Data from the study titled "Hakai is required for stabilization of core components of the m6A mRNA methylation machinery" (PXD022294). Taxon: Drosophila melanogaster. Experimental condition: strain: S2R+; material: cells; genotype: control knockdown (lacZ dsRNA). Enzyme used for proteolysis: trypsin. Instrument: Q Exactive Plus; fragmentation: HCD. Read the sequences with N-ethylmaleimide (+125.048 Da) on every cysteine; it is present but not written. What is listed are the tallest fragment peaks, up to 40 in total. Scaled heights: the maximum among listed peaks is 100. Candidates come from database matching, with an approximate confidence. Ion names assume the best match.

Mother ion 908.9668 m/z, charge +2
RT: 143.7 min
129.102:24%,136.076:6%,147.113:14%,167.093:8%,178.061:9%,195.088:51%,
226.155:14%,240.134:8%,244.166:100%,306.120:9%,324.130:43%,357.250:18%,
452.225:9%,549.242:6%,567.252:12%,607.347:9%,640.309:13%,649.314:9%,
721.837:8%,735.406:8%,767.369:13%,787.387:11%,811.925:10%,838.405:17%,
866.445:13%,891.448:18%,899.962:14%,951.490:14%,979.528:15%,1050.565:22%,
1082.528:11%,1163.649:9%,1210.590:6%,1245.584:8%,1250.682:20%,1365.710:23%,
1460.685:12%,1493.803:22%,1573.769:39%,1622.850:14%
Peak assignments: {"147.113": "y1", "244.166": "y2", "357.250": "y3", "607.347": "y5", "735.406": "y6", "866.445": "y7", "979.528": "y8", "1050.565": "y9", "1163.649": "y10", "1250.682": "y11", "1365.710": "y12", "1493.803": "y13", "1622.850": "y14", "811.925": "y14^2", "195.088": "b2", "324.130": "b3", "452.225": "b4", "567.252": "b5", "767.369": "b7", "838.405": "b8", "951.490": "b9", "1082.528": "b10", "1210.590": "b11", "649.314": "b12^2", "1460.685": "b13", "1573.769": "b14", "787.387": "b14^2", "129.102": "y1-H2O", "226.155": "y2-H2O", "306.120": "b3-H2O", "549.242": "b5-H2O", "640.309": "b12-H2O^2", "721.837": "b13-H2O^2", "167.093": "a2", "899.962": "prec-H2O^2", "136.076": "immonium Y"}
Suggested sequence: GHEKDSLALMQSYLPK
Estimated probability: 99%
Also possible: none in contention
Molecular formula: C80H129N21O25S
Monoisotopic mass: 1815.9189 Da
Error: +0.1 ppm
Bonds covered: 14 of 15
Protein's organism: Drosophila melanogaster